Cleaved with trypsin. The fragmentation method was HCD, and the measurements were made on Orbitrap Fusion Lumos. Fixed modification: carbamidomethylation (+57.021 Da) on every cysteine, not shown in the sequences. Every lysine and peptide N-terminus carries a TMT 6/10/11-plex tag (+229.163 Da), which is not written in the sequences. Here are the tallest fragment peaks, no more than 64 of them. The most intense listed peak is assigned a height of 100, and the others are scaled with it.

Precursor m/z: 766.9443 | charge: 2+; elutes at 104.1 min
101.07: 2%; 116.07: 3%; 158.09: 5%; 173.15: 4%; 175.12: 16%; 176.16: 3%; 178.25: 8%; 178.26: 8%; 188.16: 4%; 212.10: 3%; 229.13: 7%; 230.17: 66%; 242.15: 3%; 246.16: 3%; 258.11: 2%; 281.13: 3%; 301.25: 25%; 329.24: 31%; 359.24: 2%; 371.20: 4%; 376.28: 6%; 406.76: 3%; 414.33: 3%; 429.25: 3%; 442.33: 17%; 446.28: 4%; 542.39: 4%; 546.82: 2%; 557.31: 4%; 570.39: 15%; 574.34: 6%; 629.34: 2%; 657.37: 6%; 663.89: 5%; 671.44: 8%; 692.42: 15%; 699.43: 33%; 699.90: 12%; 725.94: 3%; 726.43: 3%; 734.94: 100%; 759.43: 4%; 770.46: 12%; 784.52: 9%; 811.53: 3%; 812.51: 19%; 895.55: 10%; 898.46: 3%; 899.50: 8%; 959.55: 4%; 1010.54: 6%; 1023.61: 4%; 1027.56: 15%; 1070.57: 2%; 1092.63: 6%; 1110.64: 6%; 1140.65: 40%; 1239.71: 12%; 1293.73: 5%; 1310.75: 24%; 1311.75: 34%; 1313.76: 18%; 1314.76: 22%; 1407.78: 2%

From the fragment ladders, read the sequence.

The precursor's neutral mass is 1531.874 Da, given m/z 766.9443 and charge 2+.

The y series goes from the C-terminus, and its starting value is water plus a proton (19.018):
y1 175.12: +156.10 = R
y2 246.16: +71.04 = A
y3 359.24: +113.08 = L/I
y4 446.28: +87.04 = S
y5 574.34: +128.06 = Q
End of the y ladder to MH+: 958.54 = an unresolved gap

Take a proton (1.007) as the start and read the b series from the N-terminus:
b1 329.24: +328.23 = V with the terminal +229.16
b2 442.33: +113.09 = L/I
b3 570.39: +128.06 = Q
b4 699.43: +129.04 = E
b5 812.51: +113.08 = L/I
b6 959.55: +147.04 = M(+15.99)

For the matched peptide, VLQELM[+15.9949]QSLAR, the calculated mass is 1531.860 Da. Caveat: nothing in these steps tells L from I.

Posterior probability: 99%
Fragment assignments: prec-64(2+) (734.94); cleaved tag (230.17); y10-64 (1140.65); b4 (699.43); b1 (329.24); a1 (301.25); b5 (812.51); b2 (442.33); y1 (175.12); b3 (570.39); y9-64 (1027.56); y7-64 (770.46); b6-64 (895.55); a5 (784.52); a4 (671.44); y8-64 (899.50); y2-17 (229.13); y6-64 (657.37); b8-64 (1110.64); y5 (574.34); y1-17 (158.09); int(LQE) (371.20); y5-17 (557.31); b6 (959.55); b7-64 (1023.61); y4 (446.28); a3 (542.39); a2 (414.33); y4-17 (429.25); y2 (246.16); y3 (359.24); imm Q (101.07)